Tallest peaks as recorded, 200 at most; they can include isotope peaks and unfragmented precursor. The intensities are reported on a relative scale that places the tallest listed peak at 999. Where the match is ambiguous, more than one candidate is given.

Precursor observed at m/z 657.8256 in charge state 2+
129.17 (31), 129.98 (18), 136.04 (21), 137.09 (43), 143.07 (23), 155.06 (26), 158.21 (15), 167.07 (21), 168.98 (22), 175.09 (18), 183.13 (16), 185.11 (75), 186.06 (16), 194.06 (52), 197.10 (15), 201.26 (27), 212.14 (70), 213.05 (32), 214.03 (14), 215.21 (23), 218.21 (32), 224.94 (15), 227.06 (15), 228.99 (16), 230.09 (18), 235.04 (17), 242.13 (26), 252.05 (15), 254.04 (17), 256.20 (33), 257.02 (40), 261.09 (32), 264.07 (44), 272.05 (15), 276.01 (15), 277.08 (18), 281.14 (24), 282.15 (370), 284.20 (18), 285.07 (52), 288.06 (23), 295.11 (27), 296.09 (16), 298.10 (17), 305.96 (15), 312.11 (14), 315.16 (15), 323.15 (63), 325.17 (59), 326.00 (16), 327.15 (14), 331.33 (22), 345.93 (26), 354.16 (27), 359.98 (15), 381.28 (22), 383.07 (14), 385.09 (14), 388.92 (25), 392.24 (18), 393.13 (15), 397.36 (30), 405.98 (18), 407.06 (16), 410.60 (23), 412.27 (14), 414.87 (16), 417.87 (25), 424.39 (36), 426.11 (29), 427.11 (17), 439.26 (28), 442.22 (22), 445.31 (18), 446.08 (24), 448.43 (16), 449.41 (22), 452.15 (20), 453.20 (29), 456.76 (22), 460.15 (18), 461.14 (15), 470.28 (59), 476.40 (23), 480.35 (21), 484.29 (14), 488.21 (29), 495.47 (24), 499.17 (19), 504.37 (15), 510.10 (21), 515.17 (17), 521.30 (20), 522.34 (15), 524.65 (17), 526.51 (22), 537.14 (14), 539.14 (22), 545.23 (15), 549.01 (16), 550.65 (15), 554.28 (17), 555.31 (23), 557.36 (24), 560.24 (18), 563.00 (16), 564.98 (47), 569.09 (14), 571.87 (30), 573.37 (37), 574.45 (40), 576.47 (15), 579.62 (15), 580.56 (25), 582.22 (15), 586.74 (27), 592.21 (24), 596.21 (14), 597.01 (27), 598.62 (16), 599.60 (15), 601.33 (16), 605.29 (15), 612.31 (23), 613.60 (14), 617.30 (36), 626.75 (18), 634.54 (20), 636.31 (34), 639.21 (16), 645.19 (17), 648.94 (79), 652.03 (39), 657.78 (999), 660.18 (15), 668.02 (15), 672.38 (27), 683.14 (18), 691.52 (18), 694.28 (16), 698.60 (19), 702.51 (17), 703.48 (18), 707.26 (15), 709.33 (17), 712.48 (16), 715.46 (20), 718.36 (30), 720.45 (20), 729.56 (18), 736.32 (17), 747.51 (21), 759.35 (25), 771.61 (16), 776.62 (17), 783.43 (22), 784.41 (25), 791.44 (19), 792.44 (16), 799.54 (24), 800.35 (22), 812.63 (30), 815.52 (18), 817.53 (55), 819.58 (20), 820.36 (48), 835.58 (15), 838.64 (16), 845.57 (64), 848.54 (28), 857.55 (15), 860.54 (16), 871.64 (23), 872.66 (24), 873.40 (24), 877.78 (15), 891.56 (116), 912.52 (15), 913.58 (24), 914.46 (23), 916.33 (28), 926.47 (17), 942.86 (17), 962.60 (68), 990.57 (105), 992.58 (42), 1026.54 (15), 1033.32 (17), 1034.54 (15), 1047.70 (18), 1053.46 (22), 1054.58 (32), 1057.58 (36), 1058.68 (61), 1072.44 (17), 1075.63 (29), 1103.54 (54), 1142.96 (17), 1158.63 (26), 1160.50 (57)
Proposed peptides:
1. ANHFFTVTDPR(+10) | 0.99
Modifications: a heavy SILAC label on R11; Cleavages seen: 8 of 10; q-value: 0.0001; Species: Homo sapiens; Precursor neutral mass: 1313.637 Da; Residues whose order the peaks leave open: A1-H3
Fragment annotation: 185.11 [y1] | 282.15 [y2] | 323.15 [b3] | 397.36 [y3] | 453.20 [b4-NH3] | 470.28 [b4] | 617.30 [b5] | 648.94 [precursor-H2O^2+] | 718.36 [b6] | 817.53 [b7] | 845.57 [y7] | 992.58 [y8]

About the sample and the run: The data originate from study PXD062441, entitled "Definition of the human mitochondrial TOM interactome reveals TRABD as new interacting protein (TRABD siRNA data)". The origin of the sample is Homo sapiens. The sample: strain: HEK293 Flp-In T-REx; material: whole cell lysate; medium: SILAC DMEM high glucose with 10% dialyzed FBS; time: 72 h after siRNA transfection; silac mix: TRABD siRNA versus non-targeting siRNA. The digesting enzyme was trypsin. Peptides were fragmented with HCD and the spectra were recorded on Orbitrap Ascend. MS2 resolution: low (0.5 m/z tolerance).